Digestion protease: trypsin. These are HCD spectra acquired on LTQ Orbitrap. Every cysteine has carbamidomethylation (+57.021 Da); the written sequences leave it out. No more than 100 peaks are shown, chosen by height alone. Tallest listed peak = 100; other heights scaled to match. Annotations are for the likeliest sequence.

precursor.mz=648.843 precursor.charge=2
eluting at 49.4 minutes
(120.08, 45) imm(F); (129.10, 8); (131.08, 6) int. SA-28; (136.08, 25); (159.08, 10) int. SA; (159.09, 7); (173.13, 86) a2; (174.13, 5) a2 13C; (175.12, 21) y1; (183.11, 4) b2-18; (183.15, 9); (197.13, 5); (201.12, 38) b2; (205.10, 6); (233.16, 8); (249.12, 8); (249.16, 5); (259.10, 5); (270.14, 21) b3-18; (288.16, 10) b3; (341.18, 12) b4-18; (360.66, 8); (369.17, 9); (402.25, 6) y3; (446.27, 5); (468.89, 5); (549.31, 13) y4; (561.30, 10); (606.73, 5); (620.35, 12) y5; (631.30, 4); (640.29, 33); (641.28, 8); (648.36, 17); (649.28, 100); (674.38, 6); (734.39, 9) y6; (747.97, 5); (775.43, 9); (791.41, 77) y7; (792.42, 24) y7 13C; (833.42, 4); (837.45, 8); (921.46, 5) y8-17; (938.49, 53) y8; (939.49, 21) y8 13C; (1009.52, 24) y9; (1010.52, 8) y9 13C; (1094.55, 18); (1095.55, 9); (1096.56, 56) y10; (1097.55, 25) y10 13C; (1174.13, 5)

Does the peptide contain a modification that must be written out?
No, nothing to report.

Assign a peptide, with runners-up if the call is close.
SLSAFGNAFLNR
Confidence in the match: 99%

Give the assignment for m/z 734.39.
The peak at m/z 734.39 is assigned to y6, which represents the last 6 residues (NAFLNR), charge 1+.